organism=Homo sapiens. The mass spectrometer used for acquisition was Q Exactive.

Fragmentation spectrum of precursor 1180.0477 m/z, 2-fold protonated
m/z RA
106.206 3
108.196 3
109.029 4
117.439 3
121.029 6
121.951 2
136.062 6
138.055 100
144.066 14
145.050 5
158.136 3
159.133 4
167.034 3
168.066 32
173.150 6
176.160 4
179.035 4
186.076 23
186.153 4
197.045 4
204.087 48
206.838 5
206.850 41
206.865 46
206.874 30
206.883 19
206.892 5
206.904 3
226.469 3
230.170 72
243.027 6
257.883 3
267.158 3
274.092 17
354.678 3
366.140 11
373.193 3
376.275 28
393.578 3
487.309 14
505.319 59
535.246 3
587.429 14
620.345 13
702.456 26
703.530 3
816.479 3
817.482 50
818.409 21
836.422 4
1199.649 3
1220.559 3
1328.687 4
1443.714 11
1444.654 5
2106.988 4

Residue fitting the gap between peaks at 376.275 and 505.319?
The observed gap, 129.044, agrees with the residue mass of glutamate (E), 129.043.

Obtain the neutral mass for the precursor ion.
Neutral mass = 2 × (m/z − 1.00728) = 2358.081 Da.

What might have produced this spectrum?
(tmt)-K(tmt)DDSHSAEDS(ph)EDEK(tmt)
Conf.: very strong, 99%
Also possible: none close

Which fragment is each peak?
230.17 [intact tag]; 376.28 [y1]; 487.31 [y2-H2O]; 505.32 [y2]; 587.43 [b1]; 620.35 [y3]; 702.46 [b2]; 817.48 [b3]; 818.41 [y5-H3PO4]; 1199.65 [b7]; 1220.56 [y9-H3PO4]; 1328.69 [b8]; 1443.71 [b9]; 1444.65 [y11-H3PO4]